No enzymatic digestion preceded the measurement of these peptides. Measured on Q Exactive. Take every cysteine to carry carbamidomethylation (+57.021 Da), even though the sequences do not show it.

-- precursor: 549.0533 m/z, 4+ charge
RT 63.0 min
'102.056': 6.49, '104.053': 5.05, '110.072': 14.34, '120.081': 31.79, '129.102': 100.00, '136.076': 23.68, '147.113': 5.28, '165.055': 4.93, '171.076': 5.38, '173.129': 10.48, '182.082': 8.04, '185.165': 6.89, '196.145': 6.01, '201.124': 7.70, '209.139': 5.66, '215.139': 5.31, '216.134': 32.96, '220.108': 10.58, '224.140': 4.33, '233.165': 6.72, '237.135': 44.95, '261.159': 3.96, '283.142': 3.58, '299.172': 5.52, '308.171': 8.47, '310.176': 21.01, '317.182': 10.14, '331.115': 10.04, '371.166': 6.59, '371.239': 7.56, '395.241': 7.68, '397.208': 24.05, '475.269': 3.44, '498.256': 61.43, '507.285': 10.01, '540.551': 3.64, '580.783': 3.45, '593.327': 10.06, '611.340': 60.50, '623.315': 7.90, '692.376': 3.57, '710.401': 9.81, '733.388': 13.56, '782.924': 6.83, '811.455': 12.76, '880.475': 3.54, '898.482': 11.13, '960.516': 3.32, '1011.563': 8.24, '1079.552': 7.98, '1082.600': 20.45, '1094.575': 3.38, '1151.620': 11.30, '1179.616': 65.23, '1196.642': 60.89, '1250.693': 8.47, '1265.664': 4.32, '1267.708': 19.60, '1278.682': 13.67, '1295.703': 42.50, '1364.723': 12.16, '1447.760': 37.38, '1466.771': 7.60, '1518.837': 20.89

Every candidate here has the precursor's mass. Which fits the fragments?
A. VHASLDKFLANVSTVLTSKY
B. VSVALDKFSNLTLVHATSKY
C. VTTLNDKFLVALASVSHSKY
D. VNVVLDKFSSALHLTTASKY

Answer: A

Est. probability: 99%
Fragment assignments:
- 182.082: y1
- 310.176: y2
- 397.208: y3
- 498.256: y4
- 611.340: y5
- 710.401: y6
- 811.455: y7
- 237.135: b2
- 308.171: b3
- 623.315: b6
- 898.482: b8
- 1011.563: b9
- 1082.600: b10
- 1196.642: b11
- 1295.703: b12
- 593.327: y5-18
- 1094.575: y10-17
- 880.475: b8-18
- 1179.616: b11-17
- 1278.682: b12-17
- 1364.723: b13-18
- 1466.771: b14-17
- 782.924: b15-18(2+)
- 209.139: a2
- 1267.708: a12
- 173.129: internal SL-28
- 201.124: internal SL
- 215.139: internal LT
- 216.134: internal SK
- 233.165: internal FL-28
- 261.159: internal FL
- 299.172: internal LAN
- 317.182: internal TSK
- 110.072: imm H
- 120.081: imm F
- 136.076: imm Y